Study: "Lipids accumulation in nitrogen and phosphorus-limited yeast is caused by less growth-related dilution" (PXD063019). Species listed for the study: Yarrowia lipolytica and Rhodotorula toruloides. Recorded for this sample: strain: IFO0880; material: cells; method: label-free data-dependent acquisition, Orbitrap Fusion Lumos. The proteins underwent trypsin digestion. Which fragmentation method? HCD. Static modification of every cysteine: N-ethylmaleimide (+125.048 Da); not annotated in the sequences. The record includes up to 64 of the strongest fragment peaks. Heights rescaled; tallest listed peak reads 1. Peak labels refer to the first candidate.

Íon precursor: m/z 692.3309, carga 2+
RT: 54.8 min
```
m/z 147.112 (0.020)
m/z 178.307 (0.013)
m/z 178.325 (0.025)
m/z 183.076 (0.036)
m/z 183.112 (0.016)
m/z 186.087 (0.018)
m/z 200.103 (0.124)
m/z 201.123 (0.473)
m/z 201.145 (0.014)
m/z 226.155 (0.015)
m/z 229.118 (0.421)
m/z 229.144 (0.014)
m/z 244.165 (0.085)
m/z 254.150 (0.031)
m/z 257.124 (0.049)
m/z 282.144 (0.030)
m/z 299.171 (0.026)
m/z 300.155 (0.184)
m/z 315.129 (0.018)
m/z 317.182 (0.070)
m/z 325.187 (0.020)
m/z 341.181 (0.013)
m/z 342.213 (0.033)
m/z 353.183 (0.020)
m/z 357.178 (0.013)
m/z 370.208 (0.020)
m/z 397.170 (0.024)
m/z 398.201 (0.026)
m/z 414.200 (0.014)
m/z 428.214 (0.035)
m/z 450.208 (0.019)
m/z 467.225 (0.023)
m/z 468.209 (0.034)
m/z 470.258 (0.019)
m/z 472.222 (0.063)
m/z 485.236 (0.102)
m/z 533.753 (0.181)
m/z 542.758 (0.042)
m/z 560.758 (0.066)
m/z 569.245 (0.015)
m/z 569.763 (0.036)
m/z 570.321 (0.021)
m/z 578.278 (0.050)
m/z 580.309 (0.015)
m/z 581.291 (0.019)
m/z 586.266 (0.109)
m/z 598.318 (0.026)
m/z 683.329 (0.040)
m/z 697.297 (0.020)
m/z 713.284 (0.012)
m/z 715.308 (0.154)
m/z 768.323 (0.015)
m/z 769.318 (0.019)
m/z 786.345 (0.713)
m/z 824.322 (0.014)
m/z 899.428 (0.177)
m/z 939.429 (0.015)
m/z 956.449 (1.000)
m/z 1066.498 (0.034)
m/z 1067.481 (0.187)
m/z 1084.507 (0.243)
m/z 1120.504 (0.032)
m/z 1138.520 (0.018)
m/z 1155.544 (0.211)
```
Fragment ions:
mz,ion
147.112,y1
244.165,y2
472.222,y3
586.266,y4
715.308,y5
786.345,y6
899.428,y7
956.449,y8
1084.507,y9
542.758,y9++
1155.544,y10
578.278,y10++
229.118,b2
300.155,b3
428.214,b4
485.236,b5
598.318,b6
226.155,y2-H2O
697.297,y5-H2O
769.318,y6-NH3
939.429,y8-NH3
1066.498,y9-H2O
1067.481,y9-NH3
533.753,y9-H2O++
1138.520,y10-NH3
569.763,y10-NH3++
282.144,b3-H2O
467.225,b5-H2O
468.209,b5-NH3
580.309,b6-H2O
581.291,b6-NH3
201.123,a2
570.321,a6
683.329,precursor-H2O++
186.087,QG internal
200.103,AQ internal
257.124,AQG internal
299.171,QGI internal
315.129,AEN internal
370.208,LAQG internal
Top candidate: DLAQGIAENCPK [0.99]
Chemical formula: C58H94N16O21S
Theoretical neutral mass: 1382.6500 Da
Mass error: -2.0 ppm
Explained intensity: 90%
Bond coverage: 10 of 11
Measured neutral mass: 1382.647 Da
Residues whose order the peaks leave open: D1-L2